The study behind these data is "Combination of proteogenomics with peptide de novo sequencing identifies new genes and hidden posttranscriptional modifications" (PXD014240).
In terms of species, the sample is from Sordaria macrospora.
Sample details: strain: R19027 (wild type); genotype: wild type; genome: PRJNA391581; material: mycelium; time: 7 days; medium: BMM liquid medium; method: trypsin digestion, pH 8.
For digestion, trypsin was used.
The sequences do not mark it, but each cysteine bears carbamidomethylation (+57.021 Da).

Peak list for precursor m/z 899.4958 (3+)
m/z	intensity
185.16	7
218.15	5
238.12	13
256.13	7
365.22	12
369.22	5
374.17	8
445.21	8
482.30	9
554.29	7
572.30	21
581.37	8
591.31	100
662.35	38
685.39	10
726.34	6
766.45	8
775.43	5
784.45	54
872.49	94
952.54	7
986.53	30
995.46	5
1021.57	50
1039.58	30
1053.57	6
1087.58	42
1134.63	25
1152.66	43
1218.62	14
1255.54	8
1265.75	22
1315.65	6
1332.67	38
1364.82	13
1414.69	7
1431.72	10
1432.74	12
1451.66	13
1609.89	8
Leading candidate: VLGKGDTLPASLLVNMTNPIAPEFAK
Reliability: secure, 99%
Other possibilities: none
Formula: C122H202N30O36S
Calculated monoisotopic mass: 2695.4619 Da
Intensity explained: 84%
Backbone bonds with an ion: 15 of 25
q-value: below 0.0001
Protein match: Guanine nucleotide exchange factor synembryn (SMACR_04831, A0A8S8ZYK4)
Location: 321-346
Neutral mass: 2695.466 Da
Peak assignments:
y2: 218.15
y3: 365.22
y5: 591.31
y6: 662.35
y7: 775.43
y8: 872.49
y9: 986.53
y10: 1087.58
y11: 1218.62
y12: 1332.67
y13: 1431.72
b8: 784.45
b10: 952.54
b11: 1039.58
b12: 1152.66
b13: 1265.75
b14: 1364.82
b16: 1609.89
b21(2+): 1053.57
b8-H2O: 766.45
b11-H2O: 1021.57
PAS-H2O internal: 238.12
PAS internal: 256.13
PEF internal: 374.17
APEF internal: 445.21
PASLL internal: 482.30
PASLLV internal: 581.37